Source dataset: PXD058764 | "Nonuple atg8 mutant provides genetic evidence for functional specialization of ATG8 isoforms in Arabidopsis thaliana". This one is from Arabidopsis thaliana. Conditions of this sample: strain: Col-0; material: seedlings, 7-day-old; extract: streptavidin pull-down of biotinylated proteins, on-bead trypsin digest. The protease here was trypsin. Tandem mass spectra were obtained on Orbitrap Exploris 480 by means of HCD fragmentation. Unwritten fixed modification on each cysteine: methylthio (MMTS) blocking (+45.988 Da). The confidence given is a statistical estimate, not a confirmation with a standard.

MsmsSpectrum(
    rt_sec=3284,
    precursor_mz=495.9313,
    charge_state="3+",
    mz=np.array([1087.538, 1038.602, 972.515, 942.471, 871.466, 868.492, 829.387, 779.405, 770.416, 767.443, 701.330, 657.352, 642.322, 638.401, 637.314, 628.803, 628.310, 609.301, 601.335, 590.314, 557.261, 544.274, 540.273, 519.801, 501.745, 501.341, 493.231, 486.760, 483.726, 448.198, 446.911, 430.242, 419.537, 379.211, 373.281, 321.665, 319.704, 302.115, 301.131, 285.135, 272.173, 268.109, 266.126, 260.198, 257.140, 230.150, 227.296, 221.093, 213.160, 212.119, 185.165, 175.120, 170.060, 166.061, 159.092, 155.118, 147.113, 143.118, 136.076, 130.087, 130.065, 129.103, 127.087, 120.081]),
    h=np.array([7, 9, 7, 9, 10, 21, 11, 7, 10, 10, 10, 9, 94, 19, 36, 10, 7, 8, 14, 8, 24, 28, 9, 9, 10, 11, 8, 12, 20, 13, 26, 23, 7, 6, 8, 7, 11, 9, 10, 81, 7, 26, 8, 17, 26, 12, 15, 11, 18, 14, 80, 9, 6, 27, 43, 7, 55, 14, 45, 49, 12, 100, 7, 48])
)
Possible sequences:
1. FHYGLTEHQLLK | 99%
Modifications: none; Chemical formula: C70H104N18O18; Theoretical neutral mass: 1484.7776 Da; Error: -3.7 ppm; Matched intensity: 47%; Species: Arabidopsis thaliana; Observed mass: 1484.772 Da
Annotation: 147.113: y1 | 260.198: y2 | 373.281: y3 | 501.341: y4 | 638.401: y5 | 319.704: y5^2+ | 767.443: y6 | 868.492: y7 | 1038.602: y9 | 519.801: y9^2+ | 601.335: y10^2+ | 446.911: y11^3+ | 285.135: b2 | 448.198: b3 | 493.231: b8^2+ | 557.261: b9^2+ | 129.103: y1-H2O | 130.087: y1-NH3 | 257.140: a2 | 379.211: int(HQL) | 120.081: F immonium | 136.076: Y immonium